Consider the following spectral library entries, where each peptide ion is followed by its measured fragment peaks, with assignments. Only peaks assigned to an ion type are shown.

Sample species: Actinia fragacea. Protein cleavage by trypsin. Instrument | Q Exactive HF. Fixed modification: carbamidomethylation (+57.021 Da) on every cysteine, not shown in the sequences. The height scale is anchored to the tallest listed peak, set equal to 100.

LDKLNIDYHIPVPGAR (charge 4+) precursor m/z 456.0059
400.228|100 y4, 110.071|61 immonium H, 596.347|58 y6, 200.618|25 y4++, 556.787|23 b9++
303.176|22 y3, 169.133|20 int(PV-CO), 136.075|18 immonium Y, 175.118|17 y1, 229.117|13 b2
975.507|13 b8, 383.203|12 y4-NH3, 201.122|9 a2, 197.127|9 int(PV), 226.117|9 int(PGA)
1112.564|7 b9, 416.154|7 int(DYH), 301.128|6 int(YH), 584.335|6 b5, 155.081|6 int(PG)
228.133|5 int(LN), 470.295|4 b4, 709.429|4 y7, 812.443|4 b7, 529.236|4 int(IDYH)
244.128|4 int(DK), 286.149|3 y3-NH3
Est. probability: 99%

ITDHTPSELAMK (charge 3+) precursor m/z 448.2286
775.397|100 y7, 498.250|61 y9-H2O++, 147.112|55 y1, 354.139|51 int(TDH), 110.071|49 immonium H
455.186|38 int(TDHT), 876.443|37 y8, 278.152|37 y2, 606.286|37 y11-H2O++, 615.291|35 y11++
349.188|32 y3, 129.102|31 y1-H2O, 253.092|29 int(DH), 130.086|28 y1-NH3, 239.112|25 int(HT)
104.053|23 immonium M, 336.128|22 int(TDH-H2O), 462.272|21 y4, 678.347|20 y6, 187.143|15 a2
507.255|15 y9++, 881.396|13 b8, 388.203|11 y7++, 568.270|11 b5, 215.138|10 b2
591.313|9 y5, 555.761|9 y10-H2O++, 629.291|8 int(PSELAM), 314.133|8 int(PSE), 863.385|7 b8-H2O
467.221|7 b4, 427.216|6 int(PSEL), 439.228|6 a4, 225.097|6 int(DH-CO), 102.055|6 immonium E
757.385|6 y7-H2O, 260.141|5 y2-H2O, 401.201|5 int(SELA), 858.435|5 y8-H2O, 432.196|5 b8-H2O++
217.081|5 int(TD)
Est. probability: 99%

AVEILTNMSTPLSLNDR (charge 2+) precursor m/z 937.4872
814.437|100 y7, 1348.649|98 y12, 300.154|94 b3, 1002.516|90 y9, 1247.600|61 y11
413.237|54 b4, 1461.730|47 y13, 171.112|47 b2, 1133.558|38 y10, 915.485|31 y8
175.118|30 y1, 143.117|24 a2, 243.133|18 int(EI), 215.138|18 int(LT), 604.303|15 y5
385.242|13 a4, 404.188|12 y3, 526.321|12 b5, 229.118|11 int(VE), 187.144|11 int(LT-CO)
1331.622|11 y12-NH3, 872.449|11 b8, 517.271|9 y4, 1230.580|9 y11-NH3, 342.201|8 int(VEI)
627.369|8 b6, 498.326|8 a5, 197.128|8 int(LT-H2O), 201.123|7 int(LS), 290.145|7 y2
1444.699|7 y13-NH3, 356.215|6 int(EIL)
Est. probability: 99%

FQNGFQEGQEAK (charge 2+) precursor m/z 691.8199
120.080|100 immonium F, 1107.500|40 y10, 276.133|35 b2, 532.269|21 y5, 993.457|18 y9
259.106|18 b2-NH3, 661.311|15 y6, 147.112|14 y1, 129.102|13 y1-H2O, 218.149|11 y2
772.343|11 y7-NH3, 789.368|10 y7, 1090.474|9 y10-NH3, 936.437|9 y8, 609.278|7 y11-H2O++
130.086|6 y1-NH3, 230.112|6 int(QE-CO), 347.191|6 y3, 101.071|5 immonium Q, 329.180|5 y3-H2O
319.138|5 int(NGF), 258.108|4 int(QE), 430.168|4 b4-NH3, 315.128|4 int(QEG), 390.176|4 b3
331.159|4 y6++, 243.107|3 int(QN), 771.358|3 y7-H2O, 373.148|3 b3-NH3, 248.138|3 a2
447.198|3 b4
Est. probability: 99%

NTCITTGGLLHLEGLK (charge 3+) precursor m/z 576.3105
216.097|100 b2, 147.112|59 y1, 696.400|50 y6, 129.102|45 y1-H2O, 188.102|41 a2
133.042|40 immonium C(cam), 130.086|39 y1-NH3, 1036.611|33 y10, 110.071|31 immonium H, 809.483|29 y7
1238.709|29 y12, 569.331|27 y11++, 619.857|24 y12++, 317.217|19 y3, 1137.659|18 y11
102.055|18 immonium E, 199.070|16 b2-NH3, 518.808|16 y10++
Est. probability: 99%